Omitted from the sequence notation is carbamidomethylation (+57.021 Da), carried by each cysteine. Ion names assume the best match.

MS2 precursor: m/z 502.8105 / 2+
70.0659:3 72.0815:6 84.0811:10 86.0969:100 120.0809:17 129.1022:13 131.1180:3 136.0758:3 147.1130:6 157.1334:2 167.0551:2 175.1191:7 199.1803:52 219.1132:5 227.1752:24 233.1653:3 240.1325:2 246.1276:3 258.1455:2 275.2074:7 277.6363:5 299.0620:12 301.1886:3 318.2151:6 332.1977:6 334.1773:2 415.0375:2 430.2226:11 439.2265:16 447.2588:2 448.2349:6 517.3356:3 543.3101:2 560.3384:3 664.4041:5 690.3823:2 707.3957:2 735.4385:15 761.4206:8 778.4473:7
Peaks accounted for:
y1	147.1130
y2	318.2151
y3	447.2588
y4	560.3384
y5	707.3957
y6	778.4473
b2	227.1752
y1-H2O	129.1022
y2-NH3	301.1886
y3-NH3	430.2226
y4-NH3	543.3101
y5-NH3	690.3823
y6-NH3	761.4206
a2	199.1803
internal-AF	219.1132
internal-LAF	332.1977
Imm-K-NH3	84.0811
Imm-L/I	86.0969
Imm-F	120.0809
Match: LLAFLEK[Carbamyl]K
Estimated confidence: high
Not ruled out: nothing close
PTMs: carbamylation on K7
Monoisotopic mass: 1003.6066 Da
Mass error: -0.2 ppm
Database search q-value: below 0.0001
Source protein: Tropomodulin (DPMN_023044, A0A9D4LKB8)
Observed mass: 1003.606 Da

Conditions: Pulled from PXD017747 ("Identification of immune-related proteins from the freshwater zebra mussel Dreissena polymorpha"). Derived from Dreissena polymorpha. The protease used was trypsin. The instrument in this experiment was Q Exactive HF.